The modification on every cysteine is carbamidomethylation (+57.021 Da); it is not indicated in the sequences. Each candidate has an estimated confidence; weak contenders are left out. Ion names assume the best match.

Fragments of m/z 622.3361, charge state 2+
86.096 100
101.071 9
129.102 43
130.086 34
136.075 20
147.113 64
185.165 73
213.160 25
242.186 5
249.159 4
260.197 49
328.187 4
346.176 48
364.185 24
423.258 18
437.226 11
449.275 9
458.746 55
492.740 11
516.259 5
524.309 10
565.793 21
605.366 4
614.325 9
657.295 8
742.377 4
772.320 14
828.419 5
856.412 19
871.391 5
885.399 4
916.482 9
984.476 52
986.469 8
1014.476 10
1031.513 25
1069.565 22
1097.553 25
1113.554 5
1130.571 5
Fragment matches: 86.10 immonium L/I | 101.07 immonium Q | 129.10 y(1)-H2O | 130.09 y(1)-NH3 | 147.11 y(1) | 185.17 a(2) | 213.16 b(2) | 242.19 y(2)-H2O | 260.20 y(2) | 328.19 b(3) | 364.19 b(6)²⁺ | 458.75 y(7)²⁺ | 492.74 b(8)²⁺ | 516.26 y(8)²⁺ | 565.79 y(9)²⁺ | 828.42 a(7) | 856.41 b(7) | 916.48 y(7) | 984.48 b(8) | 1014.48 y(8)-NH3 | 1031.51 y(8) | 1069.57 a(9) | 1097.55 b(9) | 1113.55 y(9)-NH3 | 1130.57 y(9)
Sequence: IVDERNEQIK [0.99]
Monoisotopic mass: 1242.6568 Da | Matched intensity: 80% | Cleavages seen: 7 of 9

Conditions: Sample details: organism: Helicobacter pylori. Digestion of the proteins employed trypsin.